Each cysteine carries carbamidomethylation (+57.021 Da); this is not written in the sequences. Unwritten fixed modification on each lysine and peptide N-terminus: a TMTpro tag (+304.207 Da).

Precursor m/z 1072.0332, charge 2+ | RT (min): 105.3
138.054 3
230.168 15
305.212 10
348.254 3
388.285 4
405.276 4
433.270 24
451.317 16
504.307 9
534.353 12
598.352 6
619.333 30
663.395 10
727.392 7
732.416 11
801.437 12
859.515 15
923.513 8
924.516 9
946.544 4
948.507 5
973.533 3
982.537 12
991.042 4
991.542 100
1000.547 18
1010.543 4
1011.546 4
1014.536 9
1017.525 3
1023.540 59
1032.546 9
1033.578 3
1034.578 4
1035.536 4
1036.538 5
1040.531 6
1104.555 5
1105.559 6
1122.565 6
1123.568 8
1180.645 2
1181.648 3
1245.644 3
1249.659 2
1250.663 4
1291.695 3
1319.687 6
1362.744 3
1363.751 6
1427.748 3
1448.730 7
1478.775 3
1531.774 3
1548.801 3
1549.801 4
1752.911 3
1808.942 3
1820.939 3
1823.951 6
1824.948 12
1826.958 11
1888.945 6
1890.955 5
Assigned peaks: {"305.212": "tag ion", "405.276": "a1", "433.270": "b1", "451.317": "y1", "504.307": "b2", "534.353": "y2-64", "598.352": "y2", "619.333": "b3", "663.395": "y3-64", "727.392": "y3", "732.416": "b4", "801.437": "b5-98", "859.515": "y5-64", "923.513": "y5", "924.516": "y5 M+1", "946.544": "y6-64", "948.507": "b6-98", "1010.543": "y6", "1011.546": "y6 M+1", "1033.578": "y7-64", "1035.536": "b7-98", "1036.538": "b7-98 M+1", "1122.565": "b8-98", "1123.568": "b8-98 M+1", "1180.645": "y8-64", "1181.648": "y8-64 M+1"}
Peptide: QADLS[+79.9663]FSSPVEM[+15.9949]K (prob. 85%) or QADLSFS[+79.9663]SPVEM[+15.9949]K (prob. 15%)
Localization is not certain.
Modifications: phosphorylation on S5 and oxidation on M12
Explained intensity: 39%
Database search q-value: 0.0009
Order not fixed by the main ion series: S5-S7, P9-V10

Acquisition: Experimental condition: fraction: 6. Peptides were produced with trypsin as the protease. Fragmentation mode: HCD.